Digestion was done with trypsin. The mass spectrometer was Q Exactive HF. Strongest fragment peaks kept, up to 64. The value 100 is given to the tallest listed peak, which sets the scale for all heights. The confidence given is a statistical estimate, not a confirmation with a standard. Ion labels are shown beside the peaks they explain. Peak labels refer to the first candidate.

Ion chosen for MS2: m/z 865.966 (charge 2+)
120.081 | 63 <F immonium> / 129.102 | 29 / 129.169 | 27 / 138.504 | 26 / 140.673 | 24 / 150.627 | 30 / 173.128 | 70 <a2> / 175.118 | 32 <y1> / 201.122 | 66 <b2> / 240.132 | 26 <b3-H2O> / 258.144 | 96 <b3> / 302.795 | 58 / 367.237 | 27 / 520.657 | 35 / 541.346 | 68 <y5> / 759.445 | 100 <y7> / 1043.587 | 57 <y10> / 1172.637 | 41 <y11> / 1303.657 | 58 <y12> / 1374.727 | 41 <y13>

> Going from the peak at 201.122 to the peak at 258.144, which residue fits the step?
Between the peaks lies a gap of 57.022, matching glycine (G), for which the residue mass is 57.021.

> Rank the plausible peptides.
SLGVAMEGNIFAPVVAR 0.99

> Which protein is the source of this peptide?
Endoplasmic reticulum chaperone BIP (ABL_06241, A0A117E173, Aspergillus niger), residues 405 to 421; the same sequence is also encoded elsewhere (other genes: 4).

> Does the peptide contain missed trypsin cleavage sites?
Zero missed sites.

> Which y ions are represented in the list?
y1, y5, y7, y10, y11, y12 and y13.